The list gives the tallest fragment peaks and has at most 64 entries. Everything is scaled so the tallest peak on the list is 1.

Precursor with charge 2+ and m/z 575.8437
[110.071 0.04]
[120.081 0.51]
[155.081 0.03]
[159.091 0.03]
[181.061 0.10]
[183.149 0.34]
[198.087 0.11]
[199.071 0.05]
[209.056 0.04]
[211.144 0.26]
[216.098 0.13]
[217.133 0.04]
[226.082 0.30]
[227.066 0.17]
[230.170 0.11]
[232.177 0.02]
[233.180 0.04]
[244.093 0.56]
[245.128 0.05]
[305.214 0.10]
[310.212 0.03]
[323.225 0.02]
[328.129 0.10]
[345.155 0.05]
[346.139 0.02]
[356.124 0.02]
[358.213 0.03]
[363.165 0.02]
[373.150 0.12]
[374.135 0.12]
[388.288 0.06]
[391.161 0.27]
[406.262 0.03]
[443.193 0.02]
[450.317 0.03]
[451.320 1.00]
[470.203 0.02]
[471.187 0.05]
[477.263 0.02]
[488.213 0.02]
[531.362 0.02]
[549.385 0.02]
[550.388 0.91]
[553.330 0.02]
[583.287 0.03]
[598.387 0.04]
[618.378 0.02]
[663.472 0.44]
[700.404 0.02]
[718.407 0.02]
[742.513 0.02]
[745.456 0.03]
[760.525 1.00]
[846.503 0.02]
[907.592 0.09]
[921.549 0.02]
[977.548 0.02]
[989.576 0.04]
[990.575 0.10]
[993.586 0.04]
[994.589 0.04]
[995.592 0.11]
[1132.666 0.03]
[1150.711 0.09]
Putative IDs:
- QDFPLVK(tmtpro)	very high
Mods: a TMTpro tag on K7 | Formula: C48[13C]7H88N10[15N]2O14 | Share of listed intensity explained: 80% | Bonds covered: 5 of 6 | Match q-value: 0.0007 | Protein match: V-type proton ATPase subunit E 1 (Atp6v1e1, Q6PCU2) | Measured neutral mass: 1149.673 Da | Order not fixed by the main ion series: Q1-D2
Annotation: 451.32 [y1+]; 550.39 [y2+]; 663.47 [y3+]; 760.53 [y4+]; 907.59 [y5+]; 244.09 [b2+]; 391.16 [b3+]; 488.21 [b4+]; 742.51 [y4-H2O+]; 226.08 [b2-H2O+]; 227.07 [b2-NH3+]; 373.15 [b3-H2O+]; 374.14 [b3-NH3+]; 470.20 [b4-H2O+]; 471.19 [b4-NH3+]; 583.29 [b5-H2O+]; 216.10 [a2+]; 363.17 [a3+]; 183.15 [int PL-CO]; 211.14 [int PL]; 217.13 [int FP-CO]; 245.13 [int FP]; 310.21 [int PLV]; 358.21 [int FPL]; 120.08 [Imm-F]; 305.21 [intact tag]

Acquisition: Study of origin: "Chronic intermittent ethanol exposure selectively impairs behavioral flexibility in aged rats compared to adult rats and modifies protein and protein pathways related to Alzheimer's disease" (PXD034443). Organism of origin: Rattus norvegicus. Sample conditions: material: hippocampus; time: young adult (8 weeks old at start); tmt mix: ethanol gavage and water gavage rats; fraction: 21. The proteins underwent trypsin digestion. Acquisition was done on Q Exactive HF.